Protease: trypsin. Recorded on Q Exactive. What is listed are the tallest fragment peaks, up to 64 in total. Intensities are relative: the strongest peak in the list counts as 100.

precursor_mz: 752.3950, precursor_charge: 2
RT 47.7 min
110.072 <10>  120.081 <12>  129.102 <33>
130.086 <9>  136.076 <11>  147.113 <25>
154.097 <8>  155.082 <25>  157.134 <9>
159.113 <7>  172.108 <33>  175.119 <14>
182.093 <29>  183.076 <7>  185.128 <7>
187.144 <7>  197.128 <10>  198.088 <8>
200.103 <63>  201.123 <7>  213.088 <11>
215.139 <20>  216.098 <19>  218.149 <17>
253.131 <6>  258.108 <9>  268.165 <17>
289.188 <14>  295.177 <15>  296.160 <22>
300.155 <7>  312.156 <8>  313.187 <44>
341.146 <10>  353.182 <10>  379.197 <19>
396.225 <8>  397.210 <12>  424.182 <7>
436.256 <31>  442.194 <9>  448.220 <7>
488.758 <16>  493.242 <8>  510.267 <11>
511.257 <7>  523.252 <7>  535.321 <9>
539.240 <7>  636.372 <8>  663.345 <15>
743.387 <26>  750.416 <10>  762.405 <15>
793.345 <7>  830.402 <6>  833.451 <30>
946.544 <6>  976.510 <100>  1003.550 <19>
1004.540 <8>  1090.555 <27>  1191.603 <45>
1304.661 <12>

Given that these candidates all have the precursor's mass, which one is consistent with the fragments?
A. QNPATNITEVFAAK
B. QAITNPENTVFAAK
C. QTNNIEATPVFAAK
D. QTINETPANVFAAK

Option B, QAITNPENTVFAAK.

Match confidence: 0.99
Peaks accounted for: 120.08 (immonium F) | 129.10 (y_1-18) | 130.09 (y_1-17) | 147.11 (y_1) | 157.13 (internal-AI-28) | 172.11 (a_2) | 182.09 (b_2-18) | 183.08 (b_2-17) | 185.13 (internal-AI) | 187.14 (internal-IT-28) | 197.13 (internal-IT-18) | 198.09 (internal-TN-18) | 200.10 (b_2) | 201.12 (y_2-17) | 215.14 (internal-IT) | 216.10 (internal-TN) | 218.15 (y_2) | 289.19 (y_3) | 295.18 (b_3-18) | 296.16 (b_3-17) | 313.19 (b_3) | 341.15 (internal-NPE) | 396.23 (b_4-18) | 397.21 (b_4-17) | 436.26 (y_4) | 442.19 (internal-TNPE) | 488.76 (y_9(2+)) | 510.27 (b_5-18) | 511.26 (b_5-17) | 535.32 (y_5) | 636.37 (y_6) | 743.39 (precursor-18(2+)) | 750.42 (y_7) | 976.51 (y_9) | 1090.56 (y_10) | 1191.60 (y_11)